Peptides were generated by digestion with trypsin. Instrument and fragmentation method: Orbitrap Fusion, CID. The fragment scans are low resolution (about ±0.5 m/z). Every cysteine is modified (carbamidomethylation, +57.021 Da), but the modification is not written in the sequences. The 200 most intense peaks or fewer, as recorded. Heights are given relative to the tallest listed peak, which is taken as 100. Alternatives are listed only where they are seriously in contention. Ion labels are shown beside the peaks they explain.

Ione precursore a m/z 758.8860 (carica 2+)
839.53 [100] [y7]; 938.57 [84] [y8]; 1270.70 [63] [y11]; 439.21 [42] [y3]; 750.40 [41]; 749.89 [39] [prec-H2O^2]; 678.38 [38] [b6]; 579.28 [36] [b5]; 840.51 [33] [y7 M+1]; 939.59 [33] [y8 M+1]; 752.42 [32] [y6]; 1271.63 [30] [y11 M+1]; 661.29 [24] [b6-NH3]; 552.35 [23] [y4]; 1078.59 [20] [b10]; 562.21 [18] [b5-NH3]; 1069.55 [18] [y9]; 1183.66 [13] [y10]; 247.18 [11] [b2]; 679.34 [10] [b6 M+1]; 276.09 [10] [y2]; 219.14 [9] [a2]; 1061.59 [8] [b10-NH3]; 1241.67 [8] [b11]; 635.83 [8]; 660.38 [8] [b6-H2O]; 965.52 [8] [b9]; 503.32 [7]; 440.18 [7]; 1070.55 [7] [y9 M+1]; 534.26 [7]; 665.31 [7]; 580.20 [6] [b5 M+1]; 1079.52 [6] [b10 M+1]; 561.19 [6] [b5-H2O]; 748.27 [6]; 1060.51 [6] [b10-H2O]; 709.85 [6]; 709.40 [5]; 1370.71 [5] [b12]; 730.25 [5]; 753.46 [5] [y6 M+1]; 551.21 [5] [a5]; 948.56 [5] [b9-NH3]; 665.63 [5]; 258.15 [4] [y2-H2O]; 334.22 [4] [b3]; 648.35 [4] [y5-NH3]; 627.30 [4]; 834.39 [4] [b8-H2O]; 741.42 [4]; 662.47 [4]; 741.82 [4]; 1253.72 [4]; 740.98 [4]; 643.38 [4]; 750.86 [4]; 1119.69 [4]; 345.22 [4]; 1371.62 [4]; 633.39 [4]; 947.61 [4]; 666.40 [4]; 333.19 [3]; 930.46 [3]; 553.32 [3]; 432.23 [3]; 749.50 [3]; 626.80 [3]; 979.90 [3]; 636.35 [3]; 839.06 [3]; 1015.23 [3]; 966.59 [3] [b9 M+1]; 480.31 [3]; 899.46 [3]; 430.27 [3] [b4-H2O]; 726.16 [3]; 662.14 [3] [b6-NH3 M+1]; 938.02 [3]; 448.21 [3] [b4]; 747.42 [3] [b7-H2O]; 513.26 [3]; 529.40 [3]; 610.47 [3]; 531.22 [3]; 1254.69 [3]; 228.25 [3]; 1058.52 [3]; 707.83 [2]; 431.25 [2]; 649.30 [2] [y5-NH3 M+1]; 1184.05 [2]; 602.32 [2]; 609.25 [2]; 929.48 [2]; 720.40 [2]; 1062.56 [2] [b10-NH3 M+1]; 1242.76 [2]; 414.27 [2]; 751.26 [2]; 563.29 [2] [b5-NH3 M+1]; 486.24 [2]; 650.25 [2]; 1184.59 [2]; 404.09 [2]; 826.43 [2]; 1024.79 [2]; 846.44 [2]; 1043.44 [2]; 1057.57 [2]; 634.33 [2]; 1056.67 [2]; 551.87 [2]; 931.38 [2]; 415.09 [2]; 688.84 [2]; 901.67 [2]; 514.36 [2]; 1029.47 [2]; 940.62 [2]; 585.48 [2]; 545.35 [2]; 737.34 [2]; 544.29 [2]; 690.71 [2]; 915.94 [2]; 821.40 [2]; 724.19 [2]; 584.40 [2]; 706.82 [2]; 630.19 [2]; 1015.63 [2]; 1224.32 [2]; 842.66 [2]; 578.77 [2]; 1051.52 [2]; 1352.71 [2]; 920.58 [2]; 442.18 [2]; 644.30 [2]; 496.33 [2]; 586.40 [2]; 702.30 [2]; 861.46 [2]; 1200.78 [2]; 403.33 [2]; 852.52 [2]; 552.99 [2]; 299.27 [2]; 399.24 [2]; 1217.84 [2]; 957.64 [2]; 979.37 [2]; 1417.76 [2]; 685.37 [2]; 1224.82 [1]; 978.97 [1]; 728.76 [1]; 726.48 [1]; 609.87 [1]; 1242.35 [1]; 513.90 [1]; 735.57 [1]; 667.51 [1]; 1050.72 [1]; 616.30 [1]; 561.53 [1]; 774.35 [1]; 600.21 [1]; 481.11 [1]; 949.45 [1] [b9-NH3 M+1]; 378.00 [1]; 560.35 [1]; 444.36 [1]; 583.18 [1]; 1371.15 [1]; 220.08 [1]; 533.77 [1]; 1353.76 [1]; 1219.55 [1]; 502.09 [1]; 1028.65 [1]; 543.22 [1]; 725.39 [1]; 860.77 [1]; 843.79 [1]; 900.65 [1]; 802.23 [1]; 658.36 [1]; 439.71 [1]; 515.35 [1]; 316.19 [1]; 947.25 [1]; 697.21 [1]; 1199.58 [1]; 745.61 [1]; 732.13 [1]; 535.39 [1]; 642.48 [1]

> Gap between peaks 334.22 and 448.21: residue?
The step is 113.99; asparagine (N) has residue mass 114.04 and matches it.

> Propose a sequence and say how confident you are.
1. VFSNMVSSLLYEK (confident)

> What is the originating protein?
Proteasome subunit beta (AB1Y20_004727, A0AB34IX47), residues 83 to 95.

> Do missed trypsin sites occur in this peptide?
Missed sites: 0.